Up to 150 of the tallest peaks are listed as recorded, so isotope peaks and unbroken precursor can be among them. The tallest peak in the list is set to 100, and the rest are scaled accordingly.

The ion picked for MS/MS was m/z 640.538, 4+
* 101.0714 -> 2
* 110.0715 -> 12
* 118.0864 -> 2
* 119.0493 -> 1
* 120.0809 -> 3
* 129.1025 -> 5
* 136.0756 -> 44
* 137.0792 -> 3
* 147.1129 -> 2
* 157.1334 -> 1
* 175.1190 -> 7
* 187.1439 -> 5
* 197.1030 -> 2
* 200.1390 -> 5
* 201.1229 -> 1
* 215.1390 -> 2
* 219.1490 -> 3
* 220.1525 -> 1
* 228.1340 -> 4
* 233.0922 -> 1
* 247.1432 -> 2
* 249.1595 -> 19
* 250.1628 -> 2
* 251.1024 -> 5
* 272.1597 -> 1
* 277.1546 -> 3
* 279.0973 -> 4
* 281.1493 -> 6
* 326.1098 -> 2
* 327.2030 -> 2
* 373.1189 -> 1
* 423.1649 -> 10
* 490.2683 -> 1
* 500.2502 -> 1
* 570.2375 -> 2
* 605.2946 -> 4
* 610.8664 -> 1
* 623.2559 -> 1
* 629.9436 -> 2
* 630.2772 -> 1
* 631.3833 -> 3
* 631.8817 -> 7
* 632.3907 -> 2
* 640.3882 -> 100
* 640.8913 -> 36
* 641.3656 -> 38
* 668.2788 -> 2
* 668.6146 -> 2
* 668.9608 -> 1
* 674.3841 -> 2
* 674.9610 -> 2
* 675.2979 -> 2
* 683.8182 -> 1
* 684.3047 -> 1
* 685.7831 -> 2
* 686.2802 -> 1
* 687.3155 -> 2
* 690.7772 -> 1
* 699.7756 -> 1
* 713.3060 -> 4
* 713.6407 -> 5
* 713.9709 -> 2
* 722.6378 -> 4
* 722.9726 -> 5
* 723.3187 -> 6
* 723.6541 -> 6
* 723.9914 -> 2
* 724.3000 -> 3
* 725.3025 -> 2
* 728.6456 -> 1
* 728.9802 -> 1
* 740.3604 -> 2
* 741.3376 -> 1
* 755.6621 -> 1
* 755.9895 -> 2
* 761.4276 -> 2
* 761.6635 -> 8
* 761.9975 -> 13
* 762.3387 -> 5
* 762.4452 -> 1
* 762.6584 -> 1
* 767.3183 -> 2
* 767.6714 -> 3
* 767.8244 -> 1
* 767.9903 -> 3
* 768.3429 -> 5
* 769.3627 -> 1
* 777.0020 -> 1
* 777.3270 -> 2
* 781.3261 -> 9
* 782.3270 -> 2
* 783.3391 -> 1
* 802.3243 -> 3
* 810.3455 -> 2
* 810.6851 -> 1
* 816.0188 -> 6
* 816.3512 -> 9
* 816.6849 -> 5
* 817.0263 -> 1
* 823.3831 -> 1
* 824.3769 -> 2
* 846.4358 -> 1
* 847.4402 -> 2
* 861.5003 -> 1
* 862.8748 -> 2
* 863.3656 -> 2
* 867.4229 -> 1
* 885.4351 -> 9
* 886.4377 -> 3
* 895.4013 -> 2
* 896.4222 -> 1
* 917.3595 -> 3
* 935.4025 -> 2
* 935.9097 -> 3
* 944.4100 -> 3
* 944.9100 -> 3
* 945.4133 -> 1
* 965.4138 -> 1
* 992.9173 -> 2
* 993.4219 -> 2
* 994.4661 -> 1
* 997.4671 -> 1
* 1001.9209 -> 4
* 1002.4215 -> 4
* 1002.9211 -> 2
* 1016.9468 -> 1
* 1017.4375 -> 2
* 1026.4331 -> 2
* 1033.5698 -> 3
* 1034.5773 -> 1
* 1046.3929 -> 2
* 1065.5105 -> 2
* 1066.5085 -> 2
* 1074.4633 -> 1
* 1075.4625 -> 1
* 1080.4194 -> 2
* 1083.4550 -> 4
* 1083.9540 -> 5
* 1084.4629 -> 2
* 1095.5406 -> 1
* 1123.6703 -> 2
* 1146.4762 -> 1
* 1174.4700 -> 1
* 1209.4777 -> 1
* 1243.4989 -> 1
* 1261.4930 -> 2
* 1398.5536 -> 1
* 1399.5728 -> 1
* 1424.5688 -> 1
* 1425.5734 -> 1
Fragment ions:
101.0714,imm(Q)
110.0715,imm(H)
118.0864,y1
136.0756,imm(Y)
137.0792,imm(Y) iso1
249.1595,a2
250.1628,a2 iso1
277.1546,b2
281.1493,y2
327.2030,internal PTK
490.2683,internal PTKY
605.2946,internal PTKYD
683.8182,y11^2+
723.3187,y19^3+
723.6541,y19^3+ iso1
723.9914,y19^3+ iso2
741.3376,y12^2+
761.6635,y20^3+
761.9975,y20^3+ iso1
762.3387,y20^3+ iso2
816.0188,y21^3+
816.3512,y21^3+ iso1
816.6849,y21^3+ iso2
817.0263,y21^3+ iso3
863.3656,y14^2+
867.4229,y7-18
885.4351,y7
886.4377,y7 iso1
Putative IDs:
1. IYDGGARTEDDEQSHPTKYDYV (confidence 0.90)
PTMs: none
Calculated monoisotopic mass: 2558.1197 Da
Intensity explained: 29%
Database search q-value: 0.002
Organism: Mus musculus

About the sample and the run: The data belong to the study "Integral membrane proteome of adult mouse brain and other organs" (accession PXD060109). The sample was obtained from Mus musculus. Experimental condition: genotype: wild type; material: lung; extract: integral membrane fraction (carbonate-extracted); time: adult. Protein cleavage by trypsin.